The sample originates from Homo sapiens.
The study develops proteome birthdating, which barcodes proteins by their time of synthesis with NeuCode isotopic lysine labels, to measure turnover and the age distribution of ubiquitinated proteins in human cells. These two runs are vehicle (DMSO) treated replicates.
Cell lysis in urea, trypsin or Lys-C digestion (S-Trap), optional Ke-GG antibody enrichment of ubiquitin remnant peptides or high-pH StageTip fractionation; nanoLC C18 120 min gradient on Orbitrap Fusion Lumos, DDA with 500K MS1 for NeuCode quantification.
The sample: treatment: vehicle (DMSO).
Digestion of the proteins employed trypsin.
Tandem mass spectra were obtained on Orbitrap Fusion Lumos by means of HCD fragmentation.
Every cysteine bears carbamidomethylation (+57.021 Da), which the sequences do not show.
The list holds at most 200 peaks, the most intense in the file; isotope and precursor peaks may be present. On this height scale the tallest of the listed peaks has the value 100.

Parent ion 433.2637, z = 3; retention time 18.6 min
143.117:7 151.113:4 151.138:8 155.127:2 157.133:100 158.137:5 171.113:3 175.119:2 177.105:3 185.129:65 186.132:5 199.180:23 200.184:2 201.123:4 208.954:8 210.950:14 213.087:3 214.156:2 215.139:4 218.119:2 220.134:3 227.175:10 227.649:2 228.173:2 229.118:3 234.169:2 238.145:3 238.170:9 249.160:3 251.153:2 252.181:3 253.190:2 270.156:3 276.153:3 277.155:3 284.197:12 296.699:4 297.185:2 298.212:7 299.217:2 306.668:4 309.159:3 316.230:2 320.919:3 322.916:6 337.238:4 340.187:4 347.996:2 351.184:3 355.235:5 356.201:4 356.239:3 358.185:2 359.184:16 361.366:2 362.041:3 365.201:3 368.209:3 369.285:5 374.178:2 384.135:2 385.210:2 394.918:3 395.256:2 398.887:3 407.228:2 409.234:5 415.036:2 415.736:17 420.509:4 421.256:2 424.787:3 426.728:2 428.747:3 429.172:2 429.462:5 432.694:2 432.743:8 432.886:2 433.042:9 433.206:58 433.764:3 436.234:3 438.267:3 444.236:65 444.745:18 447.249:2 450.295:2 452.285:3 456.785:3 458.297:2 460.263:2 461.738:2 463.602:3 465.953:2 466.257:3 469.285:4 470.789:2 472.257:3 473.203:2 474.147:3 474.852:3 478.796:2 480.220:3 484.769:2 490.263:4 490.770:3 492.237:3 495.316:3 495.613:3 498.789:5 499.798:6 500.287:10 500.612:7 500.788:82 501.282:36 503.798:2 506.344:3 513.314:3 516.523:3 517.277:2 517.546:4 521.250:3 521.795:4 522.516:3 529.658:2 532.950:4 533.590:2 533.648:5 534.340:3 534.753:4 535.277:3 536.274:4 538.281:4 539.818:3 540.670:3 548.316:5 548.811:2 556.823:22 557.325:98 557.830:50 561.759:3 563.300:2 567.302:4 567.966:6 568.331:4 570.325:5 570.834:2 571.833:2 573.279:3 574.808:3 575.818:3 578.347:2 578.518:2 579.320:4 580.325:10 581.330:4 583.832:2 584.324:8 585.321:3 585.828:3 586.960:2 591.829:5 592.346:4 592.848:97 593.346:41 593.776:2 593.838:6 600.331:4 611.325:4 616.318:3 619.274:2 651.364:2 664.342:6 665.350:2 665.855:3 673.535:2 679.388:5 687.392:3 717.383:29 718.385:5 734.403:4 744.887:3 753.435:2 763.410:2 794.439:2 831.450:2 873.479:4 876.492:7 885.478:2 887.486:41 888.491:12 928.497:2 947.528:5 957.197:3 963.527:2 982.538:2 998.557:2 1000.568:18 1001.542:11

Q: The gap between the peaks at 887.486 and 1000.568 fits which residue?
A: The distance between the peaks is 113.082, which fits the residue mass of leucine or isoleucine (L/I), 113.084.

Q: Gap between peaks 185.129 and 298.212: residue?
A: The step is 113.083; leucine or isoleucine (L/I) has residue mass 113.084 and matches it.

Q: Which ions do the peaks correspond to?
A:
143.12,LG-CO internal
151.14,y1
157.13,a2
158.14,a2 isotope
171.11,LG internal
185.13,b2
186.13,b2 isotope
199.18,IL-CO internal
200.18,IL-CO internal isotope
201.12,EV-CO internal
227.18,IL internal
229.12,EV internal
238.17,y2
284.20,ILG internal
298.21,b3
299.22,b3 isotope
337.24,y3
355.24,AILG internal
407.23,y7-NH3^2
415.74,y7^2
421.26,LGIH internal
480.22,HNEV internal
500.79,y9^2
557.33,y10^2
557.83,y10^2 isotope
563.30,y5-NH3
580.33,y5
581.33,y5 isotope
592.85,y11^2
593.35,y11^2 isotope
717.38,y6
718.39,y6 isotope
887.49,y8
888.49,y8 isotope
1000.57,y9

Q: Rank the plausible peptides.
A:
#1 LAILGIHNEVSK(+4) (99%)